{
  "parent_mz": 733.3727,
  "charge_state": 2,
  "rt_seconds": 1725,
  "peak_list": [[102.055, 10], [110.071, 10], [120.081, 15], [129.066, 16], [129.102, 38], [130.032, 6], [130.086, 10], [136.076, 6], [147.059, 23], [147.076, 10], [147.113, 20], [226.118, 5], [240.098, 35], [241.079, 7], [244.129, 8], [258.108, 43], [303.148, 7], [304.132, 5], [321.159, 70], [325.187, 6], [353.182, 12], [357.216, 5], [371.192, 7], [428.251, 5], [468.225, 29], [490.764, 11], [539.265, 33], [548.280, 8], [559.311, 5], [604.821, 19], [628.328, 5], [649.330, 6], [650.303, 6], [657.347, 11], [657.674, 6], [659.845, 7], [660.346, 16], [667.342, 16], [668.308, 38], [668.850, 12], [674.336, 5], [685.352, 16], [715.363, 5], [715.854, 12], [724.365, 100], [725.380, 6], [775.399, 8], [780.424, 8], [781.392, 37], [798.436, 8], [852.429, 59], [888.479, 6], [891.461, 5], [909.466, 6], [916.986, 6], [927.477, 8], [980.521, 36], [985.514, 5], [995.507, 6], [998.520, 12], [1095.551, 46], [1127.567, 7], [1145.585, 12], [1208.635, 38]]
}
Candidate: EQLDKAIEAFC[+71.0371]K (90%)
Chemical formula: C64H104N16O21S
Mass error: +1.8 ppm
Explained intensity: 81%
Bonds covered: 11 of 11
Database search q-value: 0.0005
Precursor neutral mass: 1464.731 Da
Assignments: {"a1": 102.055, "imm F": 120.081, "y1-H2O": 129.102, "y1-NH3": 130.086, "y1": 147.113, "b2-H2O": 240.098, "b2-NH3": 241.079, "internal DK": 244.129, "b2": 258.108, "y2-H2O": 303.148, "y2-NH3": 304.132, "y2": 321.159, "b3-H2O": 353.182, "b3": 371.192, "internal LDKA": 428.251, "y3": 468.225, "y8++": 490.764, "y4": 539.265, "y9++": 548.280, "y10++": 604.821, "y5-H2O": 650.303, "y11-H2O++": 659.845, "b6-H2O": 667.342, "y5": 668.308, "y11++": 668.850, "b6": 685.352, "precursor-H2O++": 724.365, "b7-H2O": 780.424, "y6": 781.392, "b7": 798.436, "y7": 852.429, "b8-H2O": 909.466, "b8": 927.477, "y8": 980.521, "b9": 998.520, "y9": 1095.551, "b10-H2O": 1127.567, "b10": 1145.585, "y10": 1208.635}

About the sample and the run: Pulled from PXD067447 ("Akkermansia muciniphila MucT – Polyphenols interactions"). The sample was obtained from Akkermansia muciniphila ATCC BAA-835. Recorded for this sample: strain: MucT (ATCC BAA-835); material: cells; medium: basal medium; treatment: vehicle control; time: 12 h. The proteins underwent trypsin digestion. The mass spectrometer used was Orbitrap Exploris 480, with HCD as the fragmentation method.